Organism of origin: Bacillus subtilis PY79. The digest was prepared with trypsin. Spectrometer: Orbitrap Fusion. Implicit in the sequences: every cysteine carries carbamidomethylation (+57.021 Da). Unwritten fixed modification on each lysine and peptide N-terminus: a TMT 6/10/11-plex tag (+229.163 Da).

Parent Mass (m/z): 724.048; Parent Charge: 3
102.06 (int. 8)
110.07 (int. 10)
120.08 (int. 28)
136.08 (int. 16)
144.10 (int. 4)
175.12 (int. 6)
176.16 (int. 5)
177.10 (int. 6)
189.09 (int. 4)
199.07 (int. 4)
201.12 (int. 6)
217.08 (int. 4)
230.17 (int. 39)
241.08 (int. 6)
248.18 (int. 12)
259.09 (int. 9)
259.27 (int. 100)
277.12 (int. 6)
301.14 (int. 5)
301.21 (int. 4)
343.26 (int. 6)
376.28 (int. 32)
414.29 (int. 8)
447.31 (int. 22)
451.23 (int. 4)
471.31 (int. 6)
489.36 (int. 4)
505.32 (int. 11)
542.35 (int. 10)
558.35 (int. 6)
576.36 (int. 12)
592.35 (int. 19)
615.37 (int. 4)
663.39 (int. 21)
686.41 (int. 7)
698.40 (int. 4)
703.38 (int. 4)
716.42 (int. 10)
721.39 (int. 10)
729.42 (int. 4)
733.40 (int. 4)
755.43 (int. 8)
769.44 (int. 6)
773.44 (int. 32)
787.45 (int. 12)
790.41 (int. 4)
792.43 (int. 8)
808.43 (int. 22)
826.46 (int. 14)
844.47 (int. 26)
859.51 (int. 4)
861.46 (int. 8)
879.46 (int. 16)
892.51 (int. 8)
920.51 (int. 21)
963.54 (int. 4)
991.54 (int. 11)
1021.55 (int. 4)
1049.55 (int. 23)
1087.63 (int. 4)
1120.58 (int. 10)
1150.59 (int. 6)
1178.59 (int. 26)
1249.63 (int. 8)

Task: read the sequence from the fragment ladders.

Precursor (3+) at m/z 724.048: neutral mass 2169.122 Da.

y series | from C-terminus | start H2O + H+ (19.018):
y2 447.31: +428.29 = a gap that may be A + K(+229.16) (this step gives no order)
y3 576.36: +129.05 = E
y4 663.39: +87.03 = S
y5 792.43: +129.04 = E
y6 879.46: +87.03 = S
From: last y ion; to: whole peptide (MH+); difference: 1290.67 = a gap, not read here

In the b series, reading runs from the N-terminus and begins at a proton (1.007):
b1 343.26: +342.25 = L/I with the terminal +229.16
b2 471.31: +128.05 = Q
b3 558.35: +87.04 = S
b4 615.37: +57.02 = G
b5 716.42: +101.05 = T
b6 773.44: +57.02 = G
b7 920.51: +147.07 = F
b8 1049.55: +129.04 = E
b9 1178.59: +129.04 = E

Given the precursor mass, the b ion at 1178.59 and the y ion at 879.46 break bonds that are 113.09 apart: L/I

Putting the steps together: LQSGTGFEELSESE<gap 428.29>. This is not a full sequence. Mass does not tell L from I, so L stands for either.

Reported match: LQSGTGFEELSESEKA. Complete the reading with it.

- K(tmt)A: calculated 428.295, observed 428.29
Whole peptide: calculated 2169.121 Da, measured 2169.122.

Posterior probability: 99%
Fragment assignments:
ion	m/z
imm(E)	102.06
imm(F)	120.08
cleaved tag	230.17
b(1)	343.26
y(2)	447.31
b(2)	471.31
b(3)	558.35
y(3)	576.36
b(4)	615.37
y(4)	663.39
b(5)-H2O	698.40
ESEK internal	703.38
b(5)	716.42
b(6)-H2O	755.43
b(6)	773.44
y(5)	792.43
y(6)-H2O	861.46
y(6)	879.46
a(7)	892.51
b(7)	920.51
a(8)	1021.55
b(8)	1049.55
a(9)	1150.59
b(9)	1178.59